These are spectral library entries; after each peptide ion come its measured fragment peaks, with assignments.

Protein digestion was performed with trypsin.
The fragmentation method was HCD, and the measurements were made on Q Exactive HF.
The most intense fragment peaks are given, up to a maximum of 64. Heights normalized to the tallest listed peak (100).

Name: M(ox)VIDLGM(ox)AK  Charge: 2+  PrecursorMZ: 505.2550
101.071	2	?
110.096	8	?
120.047	2	a1
120.081	17	?
127.086	11	?
129.102	14	y1-H2O
130.032	8	?
130.086	5	y1-NH3
136.075	4	?
138.091	7	?
141.102	3	?
147.112	9	y1
148.042	6	?
155.117	47	?
171.112	2	LG internal
173.091	2	?
174.094	2	?
175.118	5	?
183.112	6	b2-CH4SO
186.123	9	?
200.138	2	y2-H2O
201.122	5	y2-NH3
205.063	4	GM(ox) internal
218.149	10	y2
219.115	100	a2
219.146	5	?
229.117	5	ID internal
247.110	20	b2
254.149	2	?
268.165	3	?
268.200	6	?
286.138	5	DLG internal
296.195	8	b3-CH4SO
301.186	4	y3-CH4SO
318.147	2	LGM(ox) internal
320.158	2	?
338.170	2	?
358.206	12	y4-CH4SO
360.193	8	b3
365.183	5	y3
369.176	2	?
404.729	3	?
422.205	13	y4
433.173	4	DLGM(ox) internal
436.729	2	?
440.212	3	?
441.257	4	?
464.741	2	?
471.290	15	y5-CH4SO
473.253	4	p-CH4SO++
535.289	17	y5
568.302	2	?
586.317	18	y6-CH4SO
632.303	3	y6-H2O
650.315	17	y6
681.389	2	?
699.401	24	y7-CH4SO
760.432	2	?
763.397	16	y7
794.413	3	?
798.466	2	y8-CH4SO
808.452	7	?
862.470	2	y8
872.449	5	?
How sure: secure